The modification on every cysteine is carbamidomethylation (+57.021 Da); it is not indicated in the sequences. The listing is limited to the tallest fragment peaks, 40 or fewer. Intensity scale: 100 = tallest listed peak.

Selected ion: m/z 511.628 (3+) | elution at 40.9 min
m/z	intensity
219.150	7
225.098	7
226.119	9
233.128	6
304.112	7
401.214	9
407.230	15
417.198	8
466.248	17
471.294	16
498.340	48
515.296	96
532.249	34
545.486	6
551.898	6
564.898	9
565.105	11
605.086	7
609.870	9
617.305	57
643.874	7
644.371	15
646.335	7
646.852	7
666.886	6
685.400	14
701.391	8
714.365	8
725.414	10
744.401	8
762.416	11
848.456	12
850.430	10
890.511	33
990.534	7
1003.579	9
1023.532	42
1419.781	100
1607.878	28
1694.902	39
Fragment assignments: 471.294 y4; 762.416 y6 +QY; 890.511 y7 +K; 666.886 y11++; 1419.781 y12 +S; 417.198 b4; 701.391 y12-H2O++
Candidate: LSDTLIKQYPNIK
Confidence: confident, 99%
Formula: C70H117N17O21
Calculated monoisotopic mass: 1531.8610 Da
Share of listed intensity explained: 24%
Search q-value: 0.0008
Protein: Oxidoreductase (CAALFM_C401510WA, Q5AML3)
Position in protein: 56-68
Protein's organism: Candida albicans

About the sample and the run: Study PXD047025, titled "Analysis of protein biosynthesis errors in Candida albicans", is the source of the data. In terms of species, the sample is from Candida albicans. Sample details: strain: T0; genotype: wild type; material: cells; medium: YPD; time: exponential phase (OD 1.0-1.5). Protease used: trypsin. Recorded on Q Exactive.